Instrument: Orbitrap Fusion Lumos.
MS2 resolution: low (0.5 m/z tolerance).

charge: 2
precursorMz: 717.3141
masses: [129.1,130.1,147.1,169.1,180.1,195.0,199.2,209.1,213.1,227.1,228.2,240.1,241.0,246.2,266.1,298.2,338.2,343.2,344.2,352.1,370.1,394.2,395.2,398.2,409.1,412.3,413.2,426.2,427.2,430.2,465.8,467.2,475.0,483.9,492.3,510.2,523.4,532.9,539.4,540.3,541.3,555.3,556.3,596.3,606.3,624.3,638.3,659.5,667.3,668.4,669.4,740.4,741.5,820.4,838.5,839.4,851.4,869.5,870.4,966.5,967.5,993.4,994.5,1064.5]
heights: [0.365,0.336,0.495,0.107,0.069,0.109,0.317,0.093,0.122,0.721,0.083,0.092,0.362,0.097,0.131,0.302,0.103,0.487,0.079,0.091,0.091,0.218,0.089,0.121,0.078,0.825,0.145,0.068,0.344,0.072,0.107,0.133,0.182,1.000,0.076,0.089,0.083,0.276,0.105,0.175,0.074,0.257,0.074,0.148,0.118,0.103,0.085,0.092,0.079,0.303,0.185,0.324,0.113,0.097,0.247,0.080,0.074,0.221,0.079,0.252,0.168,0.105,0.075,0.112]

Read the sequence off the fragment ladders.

The precursor, m/z 717.3141 with charge state 2+, has neutral mass 1432.614 Da.

From the C-terminus, the y series, with water plus one proton (19.018) as its origin:
y1 147.1: +128.1 = K/Q
y2 246.2: +99.1 = V
y3 343.2: +97.0 = P
y 510.2: +167.0 = unidentified residues
y 638.3: +128.1 = K/Q
y 838.5: +200.2 = perhaps A + E, or C + P, or L/I + S, or T + V (order unknown)
y 1064.5: +226.0 = perhaps E + P, or L/I + L/I (order unknown)
From the final y ion to the whole peptide (MH+): 369.1 = unidentified residues

b-ion series, N-terminus onward, starting at 1.007 (a proton):
b2 241.0: +240.0 = perhaps C + H (order unknown)
b3 370.1: +129.1 = E
b4 467.2: +97.1 = P
b5 596.3: +129.1 = E
b6 667.3: +71.0 = A

Given the precursor mass, the b ion at 667.3 and the y ion at 638.3 break bonds that are 129.0 apart: E

These steps get as far as [240.0]EPEAE(K/Q)[167.0]PV(K/Q), leaving the gaps open.

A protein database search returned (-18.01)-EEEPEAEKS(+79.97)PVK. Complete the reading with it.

240.0 Da is (-18.01)-EE, whose residues add up to 240.075.
167.0 Da is S(+79.97), whose residues add up to 166.998.
The peptide's calculated mass is 1432.612 Da.

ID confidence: 99%
What each peak is: y1 +K (147.1), y2 +V (246.2), y3 +P (343.2), y4 +S(+79.97) (510.2), y5 +K (638.3), y7 +AE (838.5), y9 +PE (1064.5), y9^2 (532.9), b2 +(-18.01)-EE (241.0), b3 +E (370.1), b4 +P (467.2), b5 +E (596.3), b6 +A (667.3), y1-18 (129.1), y4-98 (412.3), y4-18 (492.3), y5-98 (540.3), y7-98 (740.4), y7-18 (820.4), y8-98 (869.5), y9-98 (966.5), y9-98^2 (483.9), b3-18 (352.1), b9-98 (993.4), a2 (213.1), prec-98^2 (668.4), y4-98 M+1 (413.2), y5-98 M+1 (541.3), y7-98 M+1 (741.5), y7 M+1 (839.4), y8-98 M+1 (870.4), b9-98 M+1 (994.5)